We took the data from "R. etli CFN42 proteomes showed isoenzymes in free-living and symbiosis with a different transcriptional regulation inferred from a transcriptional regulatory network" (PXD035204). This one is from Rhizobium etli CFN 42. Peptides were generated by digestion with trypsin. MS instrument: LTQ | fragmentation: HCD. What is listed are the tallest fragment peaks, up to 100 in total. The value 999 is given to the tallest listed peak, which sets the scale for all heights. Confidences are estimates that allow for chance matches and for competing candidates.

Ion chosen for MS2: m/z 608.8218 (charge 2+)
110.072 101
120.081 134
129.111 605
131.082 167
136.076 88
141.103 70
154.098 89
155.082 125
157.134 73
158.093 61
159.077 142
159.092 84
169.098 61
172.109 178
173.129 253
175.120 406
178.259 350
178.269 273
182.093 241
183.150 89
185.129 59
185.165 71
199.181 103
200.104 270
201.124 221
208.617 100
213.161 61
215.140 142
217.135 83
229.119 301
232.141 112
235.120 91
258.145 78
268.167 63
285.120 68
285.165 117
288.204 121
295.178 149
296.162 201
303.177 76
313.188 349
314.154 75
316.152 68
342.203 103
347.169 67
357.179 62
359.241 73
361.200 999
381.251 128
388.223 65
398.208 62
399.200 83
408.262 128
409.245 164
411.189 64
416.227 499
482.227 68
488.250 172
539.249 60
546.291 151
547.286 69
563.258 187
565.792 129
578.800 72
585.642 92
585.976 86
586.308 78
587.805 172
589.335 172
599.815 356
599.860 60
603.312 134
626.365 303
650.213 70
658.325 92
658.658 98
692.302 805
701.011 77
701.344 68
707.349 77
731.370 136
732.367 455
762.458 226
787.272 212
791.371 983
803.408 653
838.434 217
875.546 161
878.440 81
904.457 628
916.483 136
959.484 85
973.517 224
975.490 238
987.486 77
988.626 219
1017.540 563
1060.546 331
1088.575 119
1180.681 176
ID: QALLVESDWR, probability 0.99
Mods: none | Chemical formula: C54H85N15O17 | Calculated mass: 1215.6248 Da | Explained intensity: 39% | Backbone bonds with an ion: 8 of 9 | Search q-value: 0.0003 | Protein match: Permease protein (RHE_CH01453, Q2KA80) | Protein positions: 131-140 | Organism: Rhizobium etli | Order not fixed by the main ion series: S7-D8
Ions assigned: {"y1-NH3": 158.093, "imm W": 159.092, "a2": 172.109, "y1": 175.120, "b2-H2O": 182.093, "b2": 200.104, "b3-H2O": 295.178, "b3-NH3": 296.162, "b3": 313.188, "internal VES": 316.152, "internal LVE": 342.203, "y2": 361.200, "b4-H2O": 408.262, "b4-NH3": 409.245, "y4": 563.258, "parent-H2O 2+": 599.815, "y5": 692.302, "y6": 791.371, "b8-H2O": 838.434, "y7": 904.457, "y8": 1017.540, "y9": 1088.575}